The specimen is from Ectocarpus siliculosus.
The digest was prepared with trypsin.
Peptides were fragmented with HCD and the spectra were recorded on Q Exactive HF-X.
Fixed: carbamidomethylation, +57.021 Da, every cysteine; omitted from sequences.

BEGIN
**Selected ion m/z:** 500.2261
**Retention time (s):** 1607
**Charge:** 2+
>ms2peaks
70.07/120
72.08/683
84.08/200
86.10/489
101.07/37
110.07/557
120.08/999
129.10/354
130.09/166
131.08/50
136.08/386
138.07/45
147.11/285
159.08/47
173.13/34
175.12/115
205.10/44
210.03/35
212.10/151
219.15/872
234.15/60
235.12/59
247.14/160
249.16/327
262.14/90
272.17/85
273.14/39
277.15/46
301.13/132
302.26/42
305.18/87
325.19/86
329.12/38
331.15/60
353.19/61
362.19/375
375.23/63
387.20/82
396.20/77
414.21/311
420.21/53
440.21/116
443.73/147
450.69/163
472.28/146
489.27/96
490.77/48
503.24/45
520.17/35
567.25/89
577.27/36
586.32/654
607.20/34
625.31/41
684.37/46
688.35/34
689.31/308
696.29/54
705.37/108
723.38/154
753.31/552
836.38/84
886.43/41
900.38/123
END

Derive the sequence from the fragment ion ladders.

Precursor m/z 500.2261 at 2+ works out to 998.438 Da neutral mass.

We read the y series from the C-terminus, starting from water plus a proton (19.018):
y1 147.11: +128.09 = K
y2 234.15: +87.04 = S
y3 305.18: +71.03 = A
y4 420.21: +115.03 = D
y5 567.25: +147.04 = M(+15.99)
y6 696.29: +129.04 = E
y7 753.31: +57.02 = G
y8 900.38: +147.07 = F
Intact peptide (MH+) less the final y ion: 99.06 = V

The matched peptide reads VFGEM[+15.9949]DASK and has a calculated mass of 998.438 Da.

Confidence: 99%
Ion assignments: 72.08 = imm. V | 84.08 = imm. K-NH3 | 120.08 = imm. F | 129.10 = y1-H2O | 130.09 = y1-NH3 | 147.11 = y1 | 219.15 = a2 | 234.15 = y2 | 247.14 = b2 | 305.18 = y3 | 420.21 = y4 | 450.69 = y8^2+ | 503.24 = y5-CH4SO | 567.25 = y5 | 689.31 = y7-CH4SO | 696.29 = y6 | 753.31 = y7 | 836.38 = y8-CH4SO | 900.38 = y8